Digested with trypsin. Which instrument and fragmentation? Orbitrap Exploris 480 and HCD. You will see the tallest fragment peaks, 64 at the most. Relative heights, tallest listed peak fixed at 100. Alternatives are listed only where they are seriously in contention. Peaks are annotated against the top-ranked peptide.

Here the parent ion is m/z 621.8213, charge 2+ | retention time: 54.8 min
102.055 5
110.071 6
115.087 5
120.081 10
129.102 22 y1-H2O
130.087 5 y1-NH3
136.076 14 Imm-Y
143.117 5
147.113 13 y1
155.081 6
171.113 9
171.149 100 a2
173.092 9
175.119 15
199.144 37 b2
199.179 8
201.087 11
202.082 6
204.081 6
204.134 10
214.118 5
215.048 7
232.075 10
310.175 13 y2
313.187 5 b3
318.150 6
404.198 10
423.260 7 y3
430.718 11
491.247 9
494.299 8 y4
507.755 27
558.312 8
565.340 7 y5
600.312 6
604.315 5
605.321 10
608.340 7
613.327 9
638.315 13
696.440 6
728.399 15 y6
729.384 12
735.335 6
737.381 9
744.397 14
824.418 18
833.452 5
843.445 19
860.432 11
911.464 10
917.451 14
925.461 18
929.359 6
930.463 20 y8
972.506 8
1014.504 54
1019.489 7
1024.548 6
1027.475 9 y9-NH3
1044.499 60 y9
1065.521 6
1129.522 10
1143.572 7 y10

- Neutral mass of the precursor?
  Computed: 1241.628 Da. Method: (m/z − 1.00728) × 2.

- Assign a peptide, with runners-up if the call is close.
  {"VVNSDYAAIYK": "99%"}
Probably co-isolated: IGM[Oxidation]TSVFSAEGK [z=2] - b2 = 171.113 | y2 = 204.134 | b3 = 318.150 | y5 = 491.247 | y6 = 638.315 | y7 = 737.381 | y8 = 824.418 | y9 = 925.461 | y11 = 1129.522